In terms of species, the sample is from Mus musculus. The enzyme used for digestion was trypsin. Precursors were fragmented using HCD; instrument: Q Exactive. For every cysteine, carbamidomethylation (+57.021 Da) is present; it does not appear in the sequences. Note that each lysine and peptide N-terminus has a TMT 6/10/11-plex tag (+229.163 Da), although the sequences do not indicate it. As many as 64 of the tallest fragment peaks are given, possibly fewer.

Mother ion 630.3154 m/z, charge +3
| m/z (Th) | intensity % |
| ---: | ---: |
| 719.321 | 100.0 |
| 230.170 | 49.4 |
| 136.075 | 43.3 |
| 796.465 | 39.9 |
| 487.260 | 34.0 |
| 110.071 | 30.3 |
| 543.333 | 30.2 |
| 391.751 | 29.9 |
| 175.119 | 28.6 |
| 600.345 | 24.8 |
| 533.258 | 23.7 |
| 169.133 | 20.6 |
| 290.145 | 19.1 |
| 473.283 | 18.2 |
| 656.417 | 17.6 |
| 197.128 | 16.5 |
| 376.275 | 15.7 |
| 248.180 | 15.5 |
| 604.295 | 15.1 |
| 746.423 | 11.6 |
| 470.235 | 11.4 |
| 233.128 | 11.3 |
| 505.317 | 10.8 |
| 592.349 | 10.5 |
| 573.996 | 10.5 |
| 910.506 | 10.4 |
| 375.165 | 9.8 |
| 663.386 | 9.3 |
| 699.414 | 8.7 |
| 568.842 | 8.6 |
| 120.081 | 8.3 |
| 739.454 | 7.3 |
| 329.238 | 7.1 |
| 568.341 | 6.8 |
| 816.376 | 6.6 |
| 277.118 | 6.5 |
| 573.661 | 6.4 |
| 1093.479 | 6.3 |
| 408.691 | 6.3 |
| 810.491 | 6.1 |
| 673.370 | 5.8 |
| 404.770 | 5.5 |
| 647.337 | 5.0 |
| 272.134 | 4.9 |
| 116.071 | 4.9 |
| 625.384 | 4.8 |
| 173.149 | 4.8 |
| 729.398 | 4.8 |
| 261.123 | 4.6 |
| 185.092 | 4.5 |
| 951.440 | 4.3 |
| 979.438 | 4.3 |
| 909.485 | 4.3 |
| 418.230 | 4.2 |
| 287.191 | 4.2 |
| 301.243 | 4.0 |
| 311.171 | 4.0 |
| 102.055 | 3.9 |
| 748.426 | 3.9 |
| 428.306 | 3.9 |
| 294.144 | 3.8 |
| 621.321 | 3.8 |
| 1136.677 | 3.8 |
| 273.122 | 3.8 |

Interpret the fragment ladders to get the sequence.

A precursor at m/z 630.3154 with charge 3+ means a neutral mass of 1887.924 Da.

y-ion ladder, read starting at the C-terminus, from H2O plus a proton (19.018):
y1 175.119: +156.101 = R
y ion 487.260: +312.141 = a gap of unknown composition
y ion 600.345: +113.085 = L/I
y ion 699.414: +99.069 = V
y ion 796.465: +97.051 = P
y ion 910.506: +114.041 = N
How far from the last y ion to MH+? 978.43 = a gap of unknown composition

The b ions, taken from the N-terminus, build up from a proton (1.007):
b1 287.191: +286.184 = G with the terminal +229.16
b2 418.230: +131.039 = M
b3 533.258: +115.028 = D
b4 604.295: +71.037 = A
b5 719.321: +115.026 = D
b6 816.376: +97.055 = P
b7 979.438: +163.062 = Y
b8 1093.479: +114.041 = N

Partial sequence: GMDADPYNPVL[312.141 Da]R. L is written for L/I.

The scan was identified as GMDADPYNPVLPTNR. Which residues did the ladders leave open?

312.141 = PTN (calculated 312.143)
Peptide mass: 1887.935 Da (calculated).

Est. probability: 90%
Assigned peaks:
Imm-Y 136.075
internal PV-CO 169.133
y1 175.119
internal PV 197.128
tag ion 230.170
internal PY-CO 233.128
internal PY 261.123
y2-NH3 272.134
b1 287.191
internal NPV 311.171
internal PYN 375.165
b2 418.230
y4-NH3 470.235
y4 487.260
b3 533.258
y5 600.345
b4 604.295
y6 699.414
b5 719.321
y7 796.465
b6 816.376
y8 910.506
a7 951.440
b7 979.438
b8 1093.479